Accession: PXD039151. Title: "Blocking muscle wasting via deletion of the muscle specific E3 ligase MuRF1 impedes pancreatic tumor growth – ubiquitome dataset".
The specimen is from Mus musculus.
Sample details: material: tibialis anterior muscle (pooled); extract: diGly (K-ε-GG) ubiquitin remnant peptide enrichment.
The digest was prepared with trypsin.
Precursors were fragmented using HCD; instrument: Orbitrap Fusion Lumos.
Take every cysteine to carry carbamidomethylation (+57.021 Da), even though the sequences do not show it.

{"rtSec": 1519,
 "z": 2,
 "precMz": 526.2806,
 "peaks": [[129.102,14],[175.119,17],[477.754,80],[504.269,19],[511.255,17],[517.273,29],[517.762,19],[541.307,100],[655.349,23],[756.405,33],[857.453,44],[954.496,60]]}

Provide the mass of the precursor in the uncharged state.
M = (m/z − 1.00728) × 2 = 1050.547 Da.

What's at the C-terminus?
Arginine (R)

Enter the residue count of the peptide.
A total of 10 residues.

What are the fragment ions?
175.12: y1+; 541.31: y5+; 655.35: y6+; 756.41: y7+; 857.45: y8+; 954.50: y9+; 477.75: y9++; 511.26: b5+; 517.27: parent-H2O++; 517.76: parent-NH3++

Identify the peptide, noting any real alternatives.
PPTTNPPTAR
Match probability: 0.99
Close rivals: nothing close

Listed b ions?
b5.

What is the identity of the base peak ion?
The ion observed at m/z 541.307 is y5+. It represents the last 5 residues (PPTAR), charge 1+.